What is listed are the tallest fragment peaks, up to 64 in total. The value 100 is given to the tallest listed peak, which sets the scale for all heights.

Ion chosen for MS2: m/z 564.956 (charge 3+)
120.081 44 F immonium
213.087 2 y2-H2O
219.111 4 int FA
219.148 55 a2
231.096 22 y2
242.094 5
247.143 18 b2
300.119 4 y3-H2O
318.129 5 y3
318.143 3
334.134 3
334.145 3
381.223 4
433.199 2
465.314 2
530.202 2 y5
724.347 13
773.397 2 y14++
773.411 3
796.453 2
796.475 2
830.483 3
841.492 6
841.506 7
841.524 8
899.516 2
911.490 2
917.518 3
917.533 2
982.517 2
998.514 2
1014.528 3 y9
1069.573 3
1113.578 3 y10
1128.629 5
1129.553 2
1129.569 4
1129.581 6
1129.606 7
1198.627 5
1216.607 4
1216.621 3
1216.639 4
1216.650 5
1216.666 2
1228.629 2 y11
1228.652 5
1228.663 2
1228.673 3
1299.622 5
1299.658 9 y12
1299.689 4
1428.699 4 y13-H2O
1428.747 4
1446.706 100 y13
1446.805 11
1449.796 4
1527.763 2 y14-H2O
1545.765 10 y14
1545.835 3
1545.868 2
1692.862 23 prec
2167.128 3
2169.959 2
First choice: FVFADVIRKSPDSPD
How sure: 99%
Chemical formula: C77H117N19O24
Calculated mass: 1691.8519 Da
Explained intensity: 64%
Backbone bonds with an ion: 9 of 14
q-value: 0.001
Protein: Semaphorin-4D (SEMA4D, Q92854)
Location: 211-225
Organism: Homo sapiens

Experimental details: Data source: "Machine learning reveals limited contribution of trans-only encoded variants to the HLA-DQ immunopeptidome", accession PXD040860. The sample was sourced from Homo sapiens. Sample conditions: run type: fraction series; strain: IHW09072; material: HLA-homozygous B lymphoblastoid cells; medium: RPMI with 15% fetal bovine serum and sodium pyruvate; extract: HLA-DQ-bound peptides (SPVL3 antibody affinity eluate); fraction: RP-HPLC fraction 22. Keep in mind that nobody digested this sample with a protease before measuring it. Data acquired on TripleTOF 5600.